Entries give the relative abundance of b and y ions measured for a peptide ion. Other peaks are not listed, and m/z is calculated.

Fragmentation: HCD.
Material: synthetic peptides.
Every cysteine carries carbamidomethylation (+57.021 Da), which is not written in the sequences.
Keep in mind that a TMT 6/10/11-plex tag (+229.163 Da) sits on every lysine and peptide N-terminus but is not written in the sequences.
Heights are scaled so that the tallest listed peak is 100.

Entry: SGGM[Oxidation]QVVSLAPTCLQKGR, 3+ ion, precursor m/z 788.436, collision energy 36
<pre>
175.119; 11 y1
232.140; 7 y2
295.203; 2 y3++
317.202; 11 b1
374.224; 6 b2
415.774; 4 y5++
431.245; 16 b3
495.789; 4 y6++
546.313; 2 y7++
578.281; 16 b4
594.840; 65 y8++
630.358; 26 y9++
686.900; 9 y10++
706.339; 43 b5
717.457; 5 y4
730.416; 16 y11++
779.951; 12 y12++
805.408; 23 b6
829.485; 5 y13++
830.541; 6 y5
893.514; 4 y14++
904.476; 8 b7
990.572; 7 y6
991.508; 14 b8
1024.053; 1 y17++
1091.619; 9 y7
1095.095; 2 b17++
1104.592; 23 b9
1175.629; 6 b10
1188.672; 100 y8
1259.709; 30 y9
1372.793; 9 y10
1459.825; 22 y11
1558.894; 10 y12
1657.962; 2 y13
</pre>

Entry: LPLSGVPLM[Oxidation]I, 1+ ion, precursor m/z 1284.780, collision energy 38
<pre>
279.137; 19 y2
343.254; 100 b1
392.221; 4 y3
440.307; 10 b2
489.274; 12 y4
553.391; 13 b3
640.423; 18 b4
697.445; 51 b5
796.513; 22 b6
1006.650; 2 b8
</pre>

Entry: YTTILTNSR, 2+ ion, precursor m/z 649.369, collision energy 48
<pre>
175.119; 68 y1
262.151; 22 y2
376.194; 10 y3
393.234; 44 b1
477.242; 13 y4
494.281; 44 b2
590.326; 11 y5
595.329; 100 b3
703.410; 8 y6
708.413; 38 b4
804.457; 6 y7
821.497; 9 b5
905.505; 7 y8
</pre>

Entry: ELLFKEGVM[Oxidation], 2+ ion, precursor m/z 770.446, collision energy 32
<pre>
166.053; 8 y1
265.122; 2 y2
359.213; 34 b1
472.297; 29 b2
545.357; 21 b5++
585.381; 30 b3
609.879; 47 b6++
638.389; 54 b7++
687.924; 100 b8++
732.449; 18 b4
808.444; 7 y5
955.512; 9 y6
1068.596; 6 y7
1089.707; 2 b5
1181.680; 6 y8
1218.750; 5 b6
1275.771; 3 b7
1374.840; 1 b8
</pre>

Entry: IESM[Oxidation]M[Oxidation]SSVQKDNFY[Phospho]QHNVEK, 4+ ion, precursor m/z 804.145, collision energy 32
<pre>
343.254; 14 b1
376.276; 45 y1
428.248; 60 y5++
472.297; 13 b2
492.277; 7 y6++
505.318; 80 y2
559.329; 4 b3
604.387; 75 y3
613.792; 16 y7++
653.996; 4 y11+++
687.326; 6 y8++
696.682; 5 y12+++
706.364; 11 b4
718.430; 100 y4
729.705; 5 y13+++
744.348; 32 y9++
758.716; 12 y14+++
801.861; 9 y10++
806.428; 12 b10++
832.716; 19 b16+++
855.489; 26 y5
863.941; 16 b11++
870.731; 37 b17+++
903.753; 17 b18+++
914.760; 5 y18+++
920.963; 8 b12++
994.497; 13 b13++
1116.012; 9 b14++
1180.041; 14 b15++
</pre>